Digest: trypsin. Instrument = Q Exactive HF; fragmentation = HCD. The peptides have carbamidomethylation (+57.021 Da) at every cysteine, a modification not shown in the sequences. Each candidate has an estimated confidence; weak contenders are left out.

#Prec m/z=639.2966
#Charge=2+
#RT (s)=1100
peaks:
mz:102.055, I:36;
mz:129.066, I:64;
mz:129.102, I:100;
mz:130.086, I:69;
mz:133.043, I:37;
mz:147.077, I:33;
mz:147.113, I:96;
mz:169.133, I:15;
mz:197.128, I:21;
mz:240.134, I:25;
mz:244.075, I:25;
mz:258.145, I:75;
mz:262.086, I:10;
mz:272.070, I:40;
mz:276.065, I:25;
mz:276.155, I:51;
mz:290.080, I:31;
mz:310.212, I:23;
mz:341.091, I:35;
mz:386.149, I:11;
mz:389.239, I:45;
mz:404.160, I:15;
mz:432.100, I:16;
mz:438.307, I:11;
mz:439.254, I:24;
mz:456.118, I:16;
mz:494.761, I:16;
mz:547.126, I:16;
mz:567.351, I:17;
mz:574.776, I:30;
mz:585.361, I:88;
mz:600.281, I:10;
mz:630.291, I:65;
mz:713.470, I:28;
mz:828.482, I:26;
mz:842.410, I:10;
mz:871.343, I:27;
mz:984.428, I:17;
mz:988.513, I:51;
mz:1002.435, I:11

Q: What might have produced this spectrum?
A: ECCDKPVLEK
Estimated probability: 0.99

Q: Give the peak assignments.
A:
129.102	y_1-H2O
147.113	y_1
585.361	y_5
258.145	y_2-H2O
130.086	y_1-NH3
630.291	precursor-H2O^2
988.513	y_8
276.155	y_2
389.239	y_3
272.070	b_2-H2O
133.043	immonium C(cam)
102.055	a_1
290.080	b_2
574.776	y_9^2
871.343	b_7-H2O
828.482	y_7
276.065	internal CD
439.254	internal PVLE
310.212	internal PVL
197.128	internal PV
567.351	y_5-H2O
984.428	b_8-H2O
547.126	b_4-H2O
494.761	y_8^2
432.100	b_3-H2O
404.160	internal CDK
169.133	internal PV-CO
438.307	internal KPVL
1002.435	b_8
262.086	a_2

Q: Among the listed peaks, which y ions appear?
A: y1, y2, y3, y5, y7, y8 and y9.